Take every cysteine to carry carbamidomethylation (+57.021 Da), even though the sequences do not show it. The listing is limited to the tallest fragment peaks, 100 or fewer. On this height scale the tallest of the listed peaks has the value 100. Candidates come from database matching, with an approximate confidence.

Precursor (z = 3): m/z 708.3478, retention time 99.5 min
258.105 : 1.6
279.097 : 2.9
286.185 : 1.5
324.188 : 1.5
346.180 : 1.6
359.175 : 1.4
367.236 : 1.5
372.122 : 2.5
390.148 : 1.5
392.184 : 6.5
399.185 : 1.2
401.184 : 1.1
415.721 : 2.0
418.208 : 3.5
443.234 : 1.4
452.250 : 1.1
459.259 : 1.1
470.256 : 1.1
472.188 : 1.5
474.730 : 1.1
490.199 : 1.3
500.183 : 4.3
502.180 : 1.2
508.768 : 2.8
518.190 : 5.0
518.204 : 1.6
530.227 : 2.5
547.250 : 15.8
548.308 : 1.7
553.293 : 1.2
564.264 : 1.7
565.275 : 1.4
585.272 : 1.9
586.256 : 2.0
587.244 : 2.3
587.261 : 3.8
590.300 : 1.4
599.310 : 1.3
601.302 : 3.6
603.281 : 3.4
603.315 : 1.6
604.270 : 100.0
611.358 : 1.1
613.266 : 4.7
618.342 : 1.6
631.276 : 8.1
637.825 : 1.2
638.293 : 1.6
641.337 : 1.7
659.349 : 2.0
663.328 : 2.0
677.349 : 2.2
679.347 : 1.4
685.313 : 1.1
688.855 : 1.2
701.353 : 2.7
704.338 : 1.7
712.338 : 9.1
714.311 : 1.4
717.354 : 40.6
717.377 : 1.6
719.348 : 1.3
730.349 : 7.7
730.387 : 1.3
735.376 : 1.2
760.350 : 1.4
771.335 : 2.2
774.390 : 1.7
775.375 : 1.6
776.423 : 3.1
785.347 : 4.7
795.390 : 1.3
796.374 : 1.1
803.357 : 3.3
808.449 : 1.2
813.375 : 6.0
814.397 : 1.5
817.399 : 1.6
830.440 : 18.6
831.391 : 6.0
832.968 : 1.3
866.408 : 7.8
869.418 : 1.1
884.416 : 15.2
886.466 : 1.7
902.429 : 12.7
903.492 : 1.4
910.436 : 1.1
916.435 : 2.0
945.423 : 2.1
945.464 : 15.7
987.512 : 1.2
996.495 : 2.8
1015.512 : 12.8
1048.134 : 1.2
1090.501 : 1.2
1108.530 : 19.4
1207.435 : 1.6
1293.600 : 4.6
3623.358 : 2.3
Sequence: EMEQIVTAIYDLLGEENR
Estimated probability: 99%
Modified residues: none; Molecular formula: C91H147N23O33S; Precursor error: -1.7 ppm; Cleavages seen: 12 of 17; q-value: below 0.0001; Measured neutral mass: 2122.022 Da; Order taken from the database: E1-Q4, E16-R18
Labelled peaks:
mz,ion
418.208,y3
547.250,y4
604.270,y5
717.354,y6
359.175,y6++
830.440,y7
415.721,y7++
945.464,y8
1108.530,y9
518.190,b4
631.276,b5
730.349,b6
831.391,b7
902.429,b8
1015.512,b9
1293.600,b11
401.184,y3-NH3
530.227,y4-NH3
586.256,y5-H2O
587.244,y5-NH3
1090.501,y9-H2O
637.825,y11-H2O++
372.122,b3-H2O
500.183,b4-H2O
613.266,b5-H2O
712.338,b6-H2O
813.375,b7-H2O
884.416,b8-H2O
490.199,a4
603.281,a5
987.512,a9
279.097,internal-YD
392.184,internal-IYD

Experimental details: Material from Adineta vaga was analysed. Sample details: material: whole animal soluble protein extract. Enzyme: trypsin. Mass spectrometer used: timsTOF Pro.